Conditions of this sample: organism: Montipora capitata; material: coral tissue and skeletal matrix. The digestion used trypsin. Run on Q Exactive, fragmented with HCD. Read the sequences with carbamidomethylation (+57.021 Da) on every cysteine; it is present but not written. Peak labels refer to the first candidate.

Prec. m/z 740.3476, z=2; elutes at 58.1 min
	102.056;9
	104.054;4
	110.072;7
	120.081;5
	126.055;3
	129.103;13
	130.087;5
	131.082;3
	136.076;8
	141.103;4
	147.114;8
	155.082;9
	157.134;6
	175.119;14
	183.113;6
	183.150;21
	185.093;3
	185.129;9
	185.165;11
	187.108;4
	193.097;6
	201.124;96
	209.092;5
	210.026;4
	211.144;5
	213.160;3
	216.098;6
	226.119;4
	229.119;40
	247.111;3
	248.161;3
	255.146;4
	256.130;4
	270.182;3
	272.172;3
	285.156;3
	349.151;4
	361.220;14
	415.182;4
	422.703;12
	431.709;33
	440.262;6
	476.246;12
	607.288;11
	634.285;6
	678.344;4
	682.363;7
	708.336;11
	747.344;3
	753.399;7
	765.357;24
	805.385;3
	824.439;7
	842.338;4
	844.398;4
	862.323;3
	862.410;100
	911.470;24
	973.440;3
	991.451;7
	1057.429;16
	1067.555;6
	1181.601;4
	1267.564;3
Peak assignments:
  175.12 y1 +R
  361.22 y3 +SV
  476.25 y4 +D
  607.29 y5 +M
  708.34 y6 +T
  765.36 y7 +G
  862.41 y8 +P
  431.71 y8++
  991.45 y9 +E
  747.34 y7-H2O
  844.40 y8-H2O
  422.70 y8-H2O++
  973.44 y9-H2O
  256.13 int PGT
  102.06 imm. E
  104.05 imm. M
Assignment: LM[Oxidation]DLEPGTMDSVR (highly likely); alternatively LDM[Oxidation]LEPGTMDSVR (less likely)
The peaks leave doubt about the order of one residue pair.
Modifications: oxidation on M2 | Calculated mass: 1478.6745 Da | Share of listed intensity explained: 39% | Termini: one end was not made by the enzyme